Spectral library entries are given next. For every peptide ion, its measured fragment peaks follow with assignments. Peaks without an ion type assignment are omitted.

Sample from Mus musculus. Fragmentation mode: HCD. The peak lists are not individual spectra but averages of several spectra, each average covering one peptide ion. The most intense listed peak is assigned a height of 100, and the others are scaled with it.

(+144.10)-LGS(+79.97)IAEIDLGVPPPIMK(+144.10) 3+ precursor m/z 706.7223
102.056,5 [imm E]
104.053,7 [imm M]
145.109,5 [intact tag]
167.118,4 [internal PP-CO]
183.149,16 [internal PI-CO]
195.113,15 [internal PP]
201.125,7 [internal ID-CO]
211.143,5 [internal PI]
229.119,17 [internal ID]
274.186,4 [y1-NH3]
291.216,33 [y1]
316.701,30 [y4^2]
365.226,78 [y5^2]
384.237,14 [b3-H3PO4]
413.754,100 [y6^2]
422.257,32 [y2]
439.239,7 [internal PPIM]
497.320,34 [b4-H3PO4]
568.357,17 [b5-H3PO4]
632.395,71 [y4]
666.334,7 [b5]
729.445,64 [y5]
795.379,22 [b6]
810.478,18 [b7-H3PO4]
826.500,100 [y6]
908.459,15 [b7]
925.512,30 [b8-H3PO4]
1023.492,32 [b8]
1038.597,5 [b9-H3PO4]
1095.618,37 [b10-H3PO4]
1193.585,18 [b10]
Confidence: 99%

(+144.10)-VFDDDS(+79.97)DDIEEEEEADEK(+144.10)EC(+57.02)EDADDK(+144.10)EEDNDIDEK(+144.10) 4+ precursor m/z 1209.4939
145.109,10 [intact tag]
216.184,5 [a1]
244.177,9 [b1]
291.214,11 [y1]
402.247,7 [y2-H2O]
420.257,34 [y2]
506.273,20 [b3]
535.285,3 [y3]
621.298,17 [b4]
648.369,10 [y4]
736.324,11 [b5]
761.875,21 [y10^2]
805.345,5 [b6-H3PO4]
819.389,16 [y11^2]
877.435,14 [y6]
912.422,14 [y13^2]
920.081,9 [y19^3]
982.099,3 [y21^3]
992.450,3 [y7]
1025.449,3 [y15-H2O^2]
1035.403,7 [b8-H3PO4]
1036.390,3 [b8-H3PO4 isotope]
1133.362,3 [b8]
1184.988,46 [precursor-H3PO4^4]
1185.240,77 [precursor-H3PO4^4 isotope]
1185.491,100 [precursor-H3PO4^4 2nd isotope]
1205.233,7 [precursor-NH3^4]
1205.478,14 [precursor-NH3^4 isotope]
1234.856,6 [y27^3]
1273.197,3 [y28^3]
1277.510,3 [b10-H3PO4]
1440.517,7 [b21-NH3^2]
1443.886,3 [y32^3]
1457.565,4 [b22-H3PO4^2]
1608.093,3 [b25-H3PO4^2]
Confidence: 99%

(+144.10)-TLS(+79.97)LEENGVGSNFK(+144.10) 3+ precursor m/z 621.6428
102.055,12 [imm E]
120.081,8 [imm F]
129.103,10 [internal GV-CO]
145.108,12 [intact tag]
157.097,4 [internal GV]
172.072,3 [internal NG]
226.082,7 [internal EN-H2O]
244.090,2 [internal EN]
246.157,3 [b1]
291.215,54 [y1]
339.688,3 [y5-H2O^2]
340.183,2 [y5-NH3^2]
359.240,13 [b2]
428.263,25 [b3-H3PO4]
438.283,39 [y2]
535.302,10 [y3-NH3]
541.348,33 [b4-H3PO4]
552.328,17 [y3]
639.355,16 [y4]
640.369,3 [y4 isotope]
670.390,27 [b5-H3PO4]
678.372,10 [y5-H2O]
679.353,15 [y5-NH3]
696.379,100 [y5]
768.364,12 [b5]
795.455,8 [y6]
799.425,17 [b6-H3PO4]
852.469,6 [y7]
897.402,11 [b6]
913.479,9 [b7-H3PO4]
970.496,29 [b8-H3PO4]
1068.477,8 [b8]
Confidence: 99%

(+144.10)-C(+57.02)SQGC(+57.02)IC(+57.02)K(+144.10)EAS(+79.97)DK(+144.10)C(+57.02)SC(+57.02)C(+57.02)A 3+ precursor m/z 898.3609
145.109,13 [intact tag]
250.086,5 [y2]
277.146,8 [a1]
305.141,14 [b1]
520.232,6 [b3]
577.254,4 [b4]
641.804,7 [b8^2]
706.323,13 [b9^2]
737.285,6 [b5]
741.846,6 [b10^2]
742.336,4 [b10^2 isotope]
833.867,15 [b12-H3PO4^2]
850.370,4 [b6]
865.704,100 [precursor-H3PO4^3]
929.380,19 [y6]
1038.439,6 [y15-H3PO4^2]
1044.406,4 [y7]
1145.989,7 [y17-H3PO4^2]
1184.458,8 [y9-H3PO4]
1185.476,4 [y9-H3PO4 isotope]
Confidence: 99%

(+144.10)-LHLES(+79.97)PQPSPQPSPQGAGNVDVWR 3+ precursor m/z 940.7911
101.071,11 [imm Q]
102.055,6 [imm E]
110.072,12 [imm H]
145.109,11 [intact tag]
157.098,16 [internal PS-CO]
167.082,19 [internal PS-H2O]
175.119,16 [y1]
185.092,17 [internal PS]
198.124,21 [internal PQ-CO]
226.119,100 [internal PQ]
283.140,6 [internal PQG]
295.141,11 [internal QPS-H2O]
313.151,6 [internal QPS]
361.198,10 [y2]
395.254,18 [b2]
402.235,7 [b6-H3PO4^2]
410.203,30 [internal PQPS]
460.269,33 [y3]
466.261,20 [b7-H3PO4^2]
508.337,20 [b3]
515.250,12 [b7^2]
575.292,10 [y4]
591.291,10 [y11-NH3^2]
599.802,47 [y11^2]
637.381,20 [b4]
643.317,6 [y12^2]
674.355,7 [y5]
691.846,16 [y13^2]
706.403,47 [b5-H3PO4]
788.399,6 [y6]
803.463,6 [b6-H3PO4]
845.425,22 [y7]
916.467,11 [y8]
931.513,44 [b7-H3PO4]
973.486,47 [y9]
1029.492,24 [b7]
1084.516,6 [y10-NH3]
1101.544,8 [y10]
1115.605,9 [b9-H3PO4]
1195.562,10 [b9-H2O]
1198.598,53 [y11]
1285.634,8 [y12]
1340.705,11 [b11-H3PO4]
1382.684,51 [y13]
Confidence: 99%